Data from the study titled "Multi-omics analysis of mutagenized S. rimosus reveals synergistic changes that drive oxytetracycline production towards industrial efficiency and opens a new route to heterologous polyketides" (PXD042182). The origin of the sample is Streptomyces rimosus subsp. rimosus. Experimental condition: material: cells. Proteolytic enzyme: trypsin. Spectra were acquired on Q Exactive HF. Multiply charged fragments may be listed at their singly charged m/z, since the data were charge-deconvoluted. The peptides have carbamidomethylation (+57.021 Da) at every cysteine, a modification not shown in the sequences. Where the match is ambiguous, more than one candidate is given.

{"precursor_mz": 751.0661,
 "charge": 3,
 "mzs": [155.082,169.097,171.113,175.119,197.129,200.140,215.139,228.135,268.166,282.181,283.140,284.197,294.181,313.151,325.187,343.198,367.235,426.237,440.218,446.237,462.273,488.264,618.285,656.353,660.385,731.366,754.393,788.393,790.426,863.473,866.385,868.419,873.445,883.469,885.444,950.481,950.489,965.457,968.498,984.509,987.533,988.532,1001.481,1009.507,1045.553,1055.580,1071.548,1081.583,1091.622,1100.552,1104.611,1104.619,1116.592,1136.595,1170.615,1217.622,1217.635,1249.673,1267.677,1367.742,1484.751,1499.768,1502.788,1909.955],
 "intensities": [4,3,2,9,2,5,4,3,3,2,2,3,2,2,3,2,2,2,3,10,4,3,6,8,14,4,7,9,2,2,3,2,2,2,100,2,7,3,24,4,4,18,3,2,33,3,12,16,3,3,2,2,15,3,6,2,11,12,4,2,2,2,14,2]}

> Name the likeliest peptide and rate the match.
GHPPVPAPGSAIVSVPGLGDAAER (confidence 99%)

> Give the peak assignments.
155.082: int PG | 169.097: int PA | 171.113: int GL | 175.119: y1 | 197.129: int PV | 228.135: int GLG | 268.166: int VPA | 284.197: int AIV | 294.181: int PPV | 313.151: int APGS | 325.187: int PGLG | 367.235: int VPGL | 426.237: int PGSAI | 440.218: int PGLGD | 446.237: y4 | 462.273: int PPVPA | 488.264: b5 | 618.285: y6 | 656.353: b7 | 731.366: y7 | 788.393: y8 | 868.419: y9-NH3 | 885.444: y9 | 950.481: b11-H2O | 968.498: b11 | 984.509: y10 | 1071.548: y11 | 1081.583: b12 | 1170.615: y12 | 1249.673: b14-H2O | 1267.677: b14

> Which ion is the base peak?
m/z 885.444 is y9: the last 9 residues (PGLGDAAER), charge 1+.